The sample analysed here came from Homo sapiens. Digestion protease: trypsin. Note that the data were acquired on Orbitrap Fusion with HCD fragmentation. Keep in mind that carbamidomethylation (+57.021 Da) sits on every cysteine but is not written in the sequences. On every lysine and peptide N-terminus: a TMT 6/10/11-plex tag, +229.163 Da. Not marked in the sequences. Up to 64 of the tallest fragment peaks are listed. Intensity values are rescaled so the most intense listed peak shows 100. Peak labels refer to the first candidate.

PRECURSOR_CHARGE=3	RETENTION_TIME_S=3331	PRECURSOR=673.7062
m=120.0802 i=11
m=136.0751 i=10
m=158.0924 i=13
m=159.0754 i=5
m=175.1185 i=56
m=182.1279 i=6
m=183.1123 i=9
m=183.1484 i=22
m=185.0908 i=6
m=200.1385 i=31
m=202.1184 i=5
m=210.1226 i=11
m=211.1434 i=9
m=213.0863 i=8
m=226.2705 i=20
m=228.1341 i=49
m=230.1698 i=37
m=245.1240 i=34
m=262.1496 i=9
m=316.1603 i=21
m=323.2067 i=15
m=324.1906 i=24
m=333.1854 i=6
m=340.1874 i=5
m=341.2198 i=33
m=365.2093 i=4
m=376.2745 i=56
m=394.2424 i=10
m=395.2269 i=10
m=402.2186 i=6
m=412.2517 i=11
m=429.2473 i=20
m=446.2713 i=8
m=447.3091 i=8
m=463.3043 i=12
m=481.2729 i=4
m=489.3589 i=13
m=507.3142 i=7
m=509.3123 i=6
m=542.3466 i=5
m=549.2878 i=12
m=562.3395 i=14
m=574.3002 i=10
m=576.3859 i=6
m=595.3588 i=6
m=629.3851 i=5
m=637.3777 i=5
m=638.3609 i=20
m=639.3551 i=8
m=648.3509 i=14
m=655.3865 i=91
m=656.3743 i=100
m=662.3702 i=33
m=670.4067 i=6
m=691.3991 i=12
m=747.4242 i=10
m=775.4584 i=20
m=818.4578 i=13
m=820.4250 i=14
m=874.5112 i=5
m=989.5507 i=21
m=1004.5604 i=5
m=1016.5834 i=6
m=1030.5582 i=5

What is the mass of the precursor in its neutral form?
By the relation M = (m/z − 1.00728) × 3, M is 2018.097 Da.

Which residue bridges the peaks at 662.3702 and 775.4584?
Delta = 113.0882; match: leucine or isoleucine (L/I) (residue mass 113.0841).

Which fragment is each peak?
{"y1 +K": 376.2745, "y3 +GE": 562.3395, "y5 +EE": 820.4250, "y7 +PI": 1030.5582, "b2 +GD": 402.2186, "b3 +F": 549.2878, "b4 +L": 662.3702, "b5 +I": 775.4584, "b7 +VD": 989.5507, "imm(F)": 120.0802, "tag ion": 230.1698}

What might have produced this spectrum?
GDFLIVDPIEEGEK (99%)

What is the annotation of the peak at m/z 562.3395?
That's y3 at m/z 562.3395, in other words the last 3 residues (GEK), charge 1+.

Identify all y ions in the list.
y1, y3, y5 and y7.